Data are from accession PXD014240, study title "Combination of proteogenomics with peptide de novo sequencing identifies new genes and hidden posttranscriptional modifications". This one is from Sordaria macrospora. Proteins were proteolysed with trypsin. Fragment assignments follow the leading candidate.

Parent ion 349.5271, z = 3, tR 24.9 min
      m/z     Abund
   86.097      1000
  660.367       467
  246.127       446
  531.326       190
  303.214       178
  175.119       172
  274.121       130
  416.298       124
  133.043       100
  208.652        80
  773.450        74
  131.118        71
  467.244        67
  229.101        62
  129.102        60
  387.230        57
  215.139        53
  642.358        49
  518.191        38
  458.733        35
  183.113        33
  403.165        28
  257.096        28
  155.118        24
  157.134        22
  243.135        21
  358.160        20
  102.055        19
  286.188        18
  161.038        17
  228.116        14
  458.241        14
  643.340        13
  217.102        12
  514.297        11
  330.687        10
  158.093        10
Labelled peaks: y1 +R at 175.119; y2 +K at 303.214; y3 +I at 416.298; y3++ at 208.652; y4 +D at 531.326; y5 +E at 660.367; y5++ at 330.687; y6 +L at 773.450; y6++ at 387.230; y7++ +C(cam) at 467.244; b2 +IC(cam) at 274.121; y1-NH3 at 158.093; y2-NH3 at 286.188; y4-NH3 at 514.297; y5-H2O at 642.358; y5-NH3 at 643.340; y7-H2O++ at 458.241; y7-NH3++ at 458.733; a2 at 246.127; internal LE-CO at 215.139; internal LE at 243.135; internal LED at 358.160; internal C(cam)LE at 403.165; internal C(cam)LED at 518.191; immonium L/I at 86.097; immonium E at 102.055; immonium C(cam) at 133.043
Top candidate: IC(cam)LEDIKR
Conf.: secure
Close rivals: none found
Modifications: carbamidomethylation on C2
Calculated mass: 1045.5590 Da
Precursor mass error: +0.4 ppm
Share of listed intensity explained: 91%
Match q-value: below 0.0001
Protein match: 1,3-beta-glucanosyltransferase (SMACR_00788, A0A8S9A0L5)
Position in protein: 70-77
Taxon: Sordaria macrospora
Precursor neutral mass: 1045.559 Da